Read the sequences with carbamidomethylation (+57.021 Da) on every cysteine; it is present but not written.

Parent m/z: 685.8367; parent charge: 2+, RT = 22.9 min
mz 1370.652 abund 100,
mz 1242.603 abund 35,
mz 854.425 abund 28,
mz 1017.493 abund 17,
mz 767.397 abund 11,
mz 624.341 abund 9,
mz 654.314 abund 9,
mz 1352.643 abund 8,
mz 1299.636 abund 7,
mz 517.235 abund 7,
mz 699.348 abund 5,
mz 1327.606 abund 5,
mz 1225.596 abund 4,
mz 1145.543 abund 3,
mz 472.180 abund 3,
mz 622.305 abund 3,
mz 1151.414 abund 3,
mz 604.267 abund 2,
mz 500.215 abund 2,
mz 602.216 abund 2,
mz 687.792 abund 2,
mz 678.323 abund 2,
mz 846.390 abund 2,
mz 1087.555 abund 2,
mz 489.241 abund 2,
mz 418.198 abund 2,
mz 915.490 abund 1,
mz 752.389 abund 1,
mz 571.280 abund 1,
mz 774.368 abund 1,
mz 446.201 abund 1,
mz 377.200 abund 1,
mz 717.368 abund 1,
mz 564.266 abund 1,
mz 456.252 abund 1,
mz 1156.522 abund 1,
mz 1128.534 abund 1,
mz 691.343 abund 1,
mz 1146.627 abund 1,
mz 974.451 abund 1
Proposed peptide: AGPQYSIEQLQH, probability 99%
Mods: none | Calculated monoisotopic mass: 1369.6626 Da | Mass error: -2.8 ppm | Intensity explained: 81% | Cleavages seen: 9 of 11 | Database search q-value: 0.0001 | Source protein: Uncharacterized protein (PDIGIT_LOCUS15501, A0A9W4UWN1) | Residues: 2-13 | Cleavage: one end was not made by the enzyme
Labelled peaks: 446.201 (internal GPQY); 489.241 (a5+); 500.215 (b5-NH3+); 517.235 (b5+); 564.266 (y9-H2O++); 604.267 (b6+); 654.314 (y5+); 699.348 (b7-H2O+); 767.397 (y6+); 846.390 (b8+); 854.425 (y7+); 974.451 (b9+); 1017.493 (y8+); 1128.534 (y9-NH3+); 1145.543 (y9+); 1242.603 (y10+); 1299.636 (y11+); 1370.652 (prec+)

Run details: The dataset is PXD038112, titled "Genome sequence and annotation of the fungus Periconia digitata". The sample is from Periconia digitata. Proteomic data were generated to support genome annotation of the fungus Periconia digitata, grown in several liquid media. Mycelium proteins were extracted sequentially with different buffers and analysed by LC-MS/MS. Recorded for this sample: strain: Y3 (CNCM I-4278); material: mycelium. The proteins had been digested by trypsin. MS used: timsTOF Pro.